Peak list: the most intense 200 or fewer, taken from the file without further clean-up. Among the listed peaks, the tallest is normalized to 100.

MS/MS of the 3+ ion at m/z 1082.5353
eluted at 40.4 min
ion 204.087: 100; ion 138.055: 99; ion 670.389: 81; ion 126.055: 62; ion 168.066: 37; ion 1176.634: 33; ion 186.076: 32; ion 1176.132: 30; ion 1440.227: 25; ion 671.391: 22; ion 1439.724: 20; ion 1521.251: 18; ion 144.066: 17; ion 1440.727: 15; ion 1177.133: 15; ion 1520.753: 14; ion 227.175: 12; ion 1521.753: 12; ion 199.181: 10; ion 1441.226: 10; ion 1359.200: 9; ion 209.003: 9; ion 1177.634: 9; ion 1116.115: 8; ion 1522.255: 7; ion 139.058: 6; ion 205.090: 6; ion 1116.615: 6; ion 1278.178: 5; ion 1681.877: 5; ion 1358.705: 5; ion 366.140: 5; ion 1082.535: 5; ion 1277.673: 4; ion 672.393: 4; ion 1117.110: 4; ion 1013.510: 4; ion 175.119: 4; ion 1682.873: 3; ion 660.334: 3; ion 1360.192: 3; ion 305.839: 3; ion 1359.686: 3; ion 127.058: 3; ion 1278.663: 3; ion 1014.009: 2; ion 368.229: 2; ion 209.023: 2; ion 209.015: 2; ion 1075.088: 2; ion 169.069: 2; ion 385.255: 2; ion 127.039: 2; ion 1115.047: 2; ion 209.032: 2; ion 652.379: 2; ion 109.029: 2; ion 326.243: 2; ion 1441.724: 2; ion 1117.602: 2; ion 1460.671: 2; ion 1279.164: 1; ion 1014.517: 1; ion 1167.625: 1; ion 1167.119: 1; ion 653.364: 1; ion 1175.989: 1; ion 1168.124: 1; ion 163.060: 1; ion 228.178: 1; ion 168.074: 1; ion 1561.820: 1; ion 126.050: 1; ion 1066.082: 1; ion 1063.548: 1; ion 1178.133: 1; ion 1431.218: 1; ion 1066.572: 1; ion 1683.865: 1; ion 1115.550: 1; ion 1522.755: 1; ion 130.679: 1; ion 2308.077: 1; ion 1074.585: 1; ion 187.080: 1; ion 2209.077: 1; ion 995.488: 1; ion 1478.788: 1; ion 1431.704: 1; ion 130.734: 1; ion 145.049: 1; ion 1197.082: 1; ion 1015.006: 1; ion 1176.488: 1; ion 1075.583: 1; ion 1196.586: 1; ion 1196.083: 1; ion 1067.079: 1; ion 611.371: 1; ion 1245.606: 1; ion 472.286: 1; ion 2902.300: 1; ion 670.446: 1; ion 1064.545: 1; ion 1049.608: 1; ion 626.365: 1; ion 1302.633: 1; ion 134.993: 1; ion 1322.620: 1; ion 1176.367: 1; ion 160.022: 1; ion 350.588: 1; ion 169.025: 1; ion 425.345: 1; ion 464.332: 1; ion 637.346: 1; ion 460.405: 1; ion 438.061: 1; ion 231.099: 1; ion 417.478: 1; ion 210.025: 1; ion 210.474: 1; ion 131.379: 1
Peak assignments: 138.055 -> ox HexNAc fragment, 139.058 -> ox HexNAc fragment iso1, 144.066 -> ox HexNAc fragment, 168.066 -> ox HexNAc-2H2O, 169.069 -> ox HexNAc-2H2O iso1, 175.119 -> y1, 186.076 -> ox HexNAc-H2O, 187.080 -> ox HexNAc-H2O iso1, 199.181 -> a2, 204.087 -> ox HexNAc, 205.090 -> ox HexNAc iso1, 227.175 -> b2, 228.178 -> b2 iso1, 326.243 -> b3, 366.140 -> ox HexHexNAc, 368.229 -> y3-NH3, 385.255 -> y3, 652.379 -> y6-H2O, 653.364 -> y6-NH3, 670.389 -> y6, 671.391 -> y6 iso1, 672.393 -> y6 iso2, 1074.585 -> Y0++, 1075.088 -> Y0++ iso1, 1075.583 -> Y0++ iso2, 1176.132 -> Y1++, 1176.634 -> Y1++ iso1, 1177.133 -> Y1++ iso2, 1177.634 -> Y1++ iso3, 1277.673 -> Y2++, 1278.178 -> Y2++ iso1, 1358.705 -> Y3++, 1359.200 -> Y3++ iso1, 1439.724 -> Y4++, 1440.227 -> Y4++ iso1, 1440.727 -> Y4++ iso2, 1441.226 -> Y4++ iso3, 1478.788 -> b13, 1520.753 -> Y5++, 1521.251 -> Y5++ iso1, 1521.753 -> Y5++ iso2, 1522.255 -> Y5++ iso3
Potential peptides: {"IIVPLNNREN(+1095.40)ISDPTSPLR via the M+2 peak": "90%"}
PTMs: an N-glycan of composition HexNAc3Hex3 on N10; Bond coverage: 5 of 18; Protein match: Immunoglobulin J chain (JCHAIN, P01591); Position in protein: 62-80; Taxon: Homo sapiens

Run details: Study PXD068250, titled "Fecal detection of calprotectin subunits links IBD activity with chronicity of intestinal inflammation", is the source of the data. The origin of the sample is Homo sapiens. The study examines the configurations (dimers versus heterotetramer) and functions of the calprotectin subunits S100A8 and S100A9 in inflammatory bowel disease. Stool from patients with active IBD was used for co-immunoprecipitation with S100A8 or S100A9 antibodies to define their protein interaction partners, and size-exclusion fractions of stool and recombinant proteins were analysed by LC-MS/MS. Digestion was done with trypsin. The peptide ions were fragmented by HCD; the mass spectrometer was Orbitrap Eclipse.